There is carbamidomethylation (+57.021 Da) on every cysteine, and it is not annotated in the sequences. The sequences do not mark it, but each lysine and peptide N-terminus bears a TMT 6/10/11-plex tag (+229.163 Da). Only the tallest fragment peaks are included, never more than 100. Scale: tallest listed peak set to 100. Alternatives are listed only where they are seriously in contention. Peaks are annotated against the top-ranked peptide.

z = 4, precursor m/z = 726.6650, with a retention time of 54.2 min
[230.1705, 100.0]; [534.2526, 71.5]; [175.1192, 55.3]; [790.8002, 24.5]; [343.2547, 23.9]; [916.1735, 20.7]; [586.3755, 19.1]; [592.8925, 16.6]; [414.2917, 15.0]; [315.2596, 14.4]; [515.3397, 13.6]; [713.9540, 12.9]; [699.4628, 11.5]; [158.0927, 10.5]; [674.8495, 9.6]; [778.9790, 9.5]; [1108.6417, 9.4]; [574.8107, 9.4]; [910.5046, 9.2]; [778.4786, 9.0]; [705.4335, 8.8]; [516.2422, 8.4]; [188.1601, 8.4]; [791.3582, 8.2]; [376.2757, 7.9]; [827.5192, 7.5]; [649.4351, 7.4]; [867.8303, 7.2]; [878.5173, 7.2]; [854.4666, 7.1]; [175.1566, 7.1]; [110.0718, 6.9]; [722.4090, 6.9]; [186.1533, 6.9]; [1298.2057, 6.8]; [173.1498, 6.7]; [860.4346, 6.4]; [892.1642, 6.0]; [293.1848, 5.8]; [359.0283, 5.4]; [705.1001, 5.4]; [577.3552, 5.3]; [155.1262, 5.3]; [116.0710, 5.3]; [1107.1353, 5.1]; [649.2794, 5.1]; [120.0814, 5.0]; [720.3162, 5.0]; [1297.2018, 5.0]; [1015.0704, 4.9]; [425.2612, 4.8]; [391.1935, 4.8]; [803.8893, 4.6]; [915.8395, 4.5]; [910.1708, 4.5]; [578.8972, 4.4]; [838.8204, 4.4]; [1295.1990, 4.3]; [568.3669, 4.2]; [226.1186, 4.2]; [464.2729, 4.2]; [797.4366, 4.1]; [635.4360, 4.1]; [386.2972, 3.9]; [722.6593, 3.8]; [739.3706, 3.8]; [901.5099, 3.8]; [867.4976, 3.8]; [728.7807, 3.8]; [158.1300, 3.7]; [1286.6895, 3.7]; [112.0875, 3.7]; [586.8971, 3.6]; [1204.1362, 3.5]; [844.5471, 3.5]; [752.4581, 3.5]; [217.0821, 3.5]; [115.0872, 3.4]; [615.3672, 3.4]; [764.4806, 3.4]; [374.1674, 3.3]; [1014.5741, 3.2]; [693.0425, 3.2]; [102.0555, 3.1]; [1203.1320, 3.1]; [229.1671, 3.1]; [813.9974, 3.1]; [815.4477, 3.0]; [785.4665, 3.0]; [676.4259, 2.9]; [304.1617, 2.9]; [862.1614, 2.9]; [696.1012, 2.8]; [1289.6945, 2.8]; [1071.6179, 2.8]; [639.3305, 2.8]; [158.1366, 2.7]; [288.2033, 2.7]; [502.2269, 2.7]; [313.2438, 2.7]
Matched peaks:
Imm-E: 102.0555
Imm-R-NH3: 112.0875
y1-NH3+: 158.0927
y1+: 175.1192
int SE: 217.0821
cleaved tag: 230.1705
y2+: 304.1617
a1+: 315.2596
b1+: 343.2547
y3-NH3+: 374.1674
a2+: 386.2972
y3+: 391.1935
b2+: 414.2917
b3+: 515.3397
y4-H2O+: 516.2422
y4+: 534.2526
b4-H2O+: 568.3669
y8++: 574.8107
b4+: 586.3755
b7++: 592.8925
int KAAD: 615.3672
y9++: 639.3305
y5+: 649.2794
b8++: 649.4351
y10++: 674.8495
y14+++: 693.0425
b5+: 699.4628
b13+++: 705.1001
b13+++ isotope: 705.4335
b9++: 713.9540
y6+: 720.3162
prec-NH3++++: 722.4090
prec-NH3++++ isotope: 722.6593
b14+++: 728.7807
y11++: 739.3706
b15+++: 752.4581
b10++: 778.4786
b10++ isotope: 778.9790
b16+++: 790.8002
y7+: 791.3582
y12++: 803.8893
b11++: 813.9974
b6+: 827.5192
y19+++: 854.4666
y13++: 860.4346
b18+++: 867.4976
b18+++ isotope: 867.8303
b12++: 878.5173
b19+++: 910.5046
Candidate sequences:
  LATALQKLEEAEKAADE[Methyl]SER	90%
PTMs: methylation on E17
Monoisotopic mass: 2902.6220 Da
Mass error: +3.1 ppm
Bonds covered: 19 of 19
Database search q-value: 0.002
Precursor neutral mass: 2902.631 Da
Stretches of unproven order: none

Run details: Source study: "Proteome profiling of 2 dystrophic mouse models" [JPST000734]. Sample organism: Mus musculus. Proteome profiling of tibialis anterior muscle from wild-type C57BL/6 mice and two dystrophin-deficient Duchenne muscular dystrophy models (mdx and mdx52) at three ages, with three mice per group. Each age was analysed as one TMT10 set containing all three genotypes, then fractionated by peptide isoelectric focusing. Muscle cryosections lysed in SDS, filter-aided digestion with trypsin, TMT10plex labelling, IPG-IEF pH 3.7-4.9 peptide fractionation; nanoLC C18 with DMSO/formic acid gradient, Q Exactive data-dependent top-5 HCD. Sample conditions: strain: C57BL/6 background; material: tibialis anterior muscle; health: mixed: healthy and Duchenne muscular dystrophy models; time: 16 weeks of age; multiplexed genotypes: wild type, mdx, mdx52 (3 mice each); fraction: IEF fraction 62. Proteins were subjected to digestion with trypsin. The fragmentation method was HCD, and the measurements were made on Q Exactive.